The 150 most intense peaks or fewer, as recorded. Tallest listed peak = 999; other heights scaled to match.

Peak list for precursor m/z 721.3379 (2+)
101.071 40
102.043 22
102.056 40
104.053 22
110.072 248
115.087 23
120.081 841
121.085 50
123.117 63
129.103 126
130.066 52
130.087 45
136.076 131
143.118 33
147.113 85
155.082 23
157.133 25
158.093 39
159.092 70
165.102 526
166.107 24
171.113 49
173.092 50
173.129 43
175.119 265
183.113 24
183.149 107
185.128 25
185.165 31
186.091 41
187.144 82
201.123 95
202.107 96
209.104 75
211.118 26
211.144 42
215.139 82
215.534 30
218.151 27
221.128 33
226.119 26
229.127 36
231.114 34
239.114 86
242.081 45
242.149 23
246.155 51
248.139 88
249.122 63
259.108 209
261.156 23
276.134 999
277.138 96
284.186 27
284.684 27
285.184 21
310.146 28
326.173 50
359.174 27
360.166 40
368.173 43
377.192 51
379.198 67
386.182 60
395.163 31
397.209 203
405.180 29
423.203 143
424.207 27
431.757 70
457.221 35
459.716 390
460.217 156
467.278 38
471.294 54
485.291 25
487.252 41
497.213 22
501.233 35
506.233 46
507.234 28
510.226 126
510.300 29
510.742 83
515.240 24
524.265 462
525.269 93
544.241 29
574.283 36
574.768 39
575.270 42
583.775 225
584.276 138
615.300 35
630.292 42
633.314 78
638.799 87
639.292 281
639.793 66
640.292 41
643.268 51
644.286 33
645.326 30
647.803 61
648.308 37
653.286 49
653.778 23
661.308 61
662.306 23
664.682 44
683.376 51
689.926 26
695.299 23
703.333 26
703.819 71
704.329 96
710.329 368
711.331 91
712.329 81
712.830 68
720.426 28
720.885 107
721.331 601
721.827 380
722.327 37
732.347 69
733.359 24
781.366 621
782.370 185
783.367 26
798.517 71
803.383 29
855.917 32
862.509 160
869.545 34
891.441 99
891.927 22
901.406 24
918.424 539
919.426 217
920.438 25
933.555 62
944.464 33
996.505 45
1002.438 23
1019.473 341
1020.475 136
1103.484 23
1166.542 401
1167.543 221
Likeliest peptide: FQFTHAADFMAR [0.99]
Formula: C66H92N18O17S
Share of listed intensity explained: 53%
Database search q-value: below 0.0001
From protein: Mercuric reductase A (Esi_0098_0083, D7G9I3)
Protein positions: 236-247
Residues whose order the peaks leave open: T4-H5, F9-M10
Labelled peaks:
175.12: y1
246.16: y2
524.27: y4
639.29: y5
710.33: y6
781.37: y7
1019.47: y9
1166.54: y10
583.78: y10²⁺
647.80: y11²⁺
276.13: b2
423.20: b3
661.31: b5
732.35: b6
803.38: b7
158.09: y1-NH3
229.13: y2-NH3
360.17: y3-NH3
901.41: y8-NH3
1002.44: y9-NH3
501.23: y9-H2O²⁺
574.77: y10-H2O²⁺
638.80: y11-H2O²⁺
259.11: b2-NH3
644.29: b5-NH3
248.14: a2
633.31: a5
209.10: int(HA)
211.12: int(TH-CO)
221.13: int(FT-CO)
231.11: int(FT-H2O)
239.11: int(TH)
249.12: int(FT)
368.17: int(FTH-H2O)
386.18: int(FTH)
405.18: int(AADF)
457.22: int(FTHA)
101.07: Q immonium
104.05: M immonium
110.07: H immonium
120.08: F immonium
121.09: F immonium 13C
277.14: b2 13C
424.21: b3 13C
525.27: y4 13C
575.27: y10-H2O²⁺ 13C
584.28: y10²⁺ 13C
640.29: y5 13C
648.31: y11²⁺ 13C
662.31: b5 13C
711.33: y6 13C
712.33: y6 13C2
782.37: y7 13C
783.37: y7 13C2
1020.48: y9 13C
1167.54: y10 13C

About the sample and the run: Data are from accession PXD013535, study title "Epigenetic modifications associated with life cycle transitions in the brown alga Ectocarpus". The analysed material came from Ectocarpus siliculosus. Conditions of this sample: strain: Ec32; material: histones from isolated nuclei; extract: acid-extracted histones, SDS-PAGE gel band, protease digest. Proteins were cut into peptides with trypsin. Setup: Q Exactive HF-X, HCD.